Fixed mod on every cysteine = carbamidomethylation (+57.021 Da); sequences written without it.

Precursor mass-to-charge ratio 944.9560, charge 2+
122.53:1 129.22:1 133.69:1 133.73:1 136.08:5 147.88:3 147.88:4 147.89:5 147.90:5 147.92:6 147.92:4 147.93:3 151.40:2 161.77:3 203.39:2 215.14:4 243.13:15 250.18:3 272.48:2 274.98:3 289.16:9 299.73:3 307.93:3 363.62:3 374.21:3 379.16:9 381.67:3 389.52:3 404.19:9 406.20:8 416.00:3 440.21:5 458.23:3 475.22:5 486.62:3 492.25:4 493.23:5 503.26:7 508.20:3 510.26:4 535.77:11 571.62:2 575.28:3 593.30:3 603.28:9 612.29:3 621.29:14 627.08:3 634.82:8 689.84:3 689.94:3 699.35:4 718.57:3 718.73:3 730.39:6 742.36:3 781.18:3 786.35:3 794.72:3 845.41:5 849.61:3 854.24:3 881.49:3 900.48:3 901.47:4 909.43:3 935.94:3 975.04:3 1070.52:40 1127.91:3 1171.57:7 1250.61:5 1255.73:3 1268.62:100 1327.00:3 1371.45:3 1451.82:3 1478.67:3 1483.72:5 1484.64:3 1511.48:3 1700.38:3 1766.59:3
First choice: LEYSQPTPQDNIVDNR
Match probability: 99%
Monoisotopic mass: 1887.8963 Da
Error: +0.6 ppm
Backbone bonds with an ion: 11 of 15
Species: Dehalococcoides mccartyi
Precursor neutral mass: 1887.897 Da
Order taken from the database: L1-E2, P8-Q9, N11-I12, N15-R16
Peak assignments: {"y2 +NR": 289.16, "y3 +D": 404.19, "y4 +V": 503.26, "y6 +NI": 730.39, "y7 +D": 845.41, "y9 +PQ": 1070.52, "y9++": 535.77, "y10 +T": 1171.57, "y11 +P": 1268.62, "y11++": 634.82, "y13 +SQ": 1483.72, "y13++": 742.36, "b2 +LE": 243.13, "b3 +Y": 406.20, "b4 +S": 493.23, "b5 +Q": 621.29, "y11-H2O": 1250.61, "y12-H2O++": 689.84, "b4-H2O": 475.22, "b5-H2O": 603.28, "a2": 215.14, "a5": 593.30, "int. YSQ": 379.16, "int. EYSQ": 508.20, "immonium Y": 136.08}

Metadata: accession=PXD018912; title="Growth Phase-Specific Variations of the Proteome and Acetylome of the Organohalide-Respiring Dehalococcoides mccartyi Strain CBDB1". The specimen is from Dehalococcoides mccartyi CBDB1. Proteolysis: trypsin.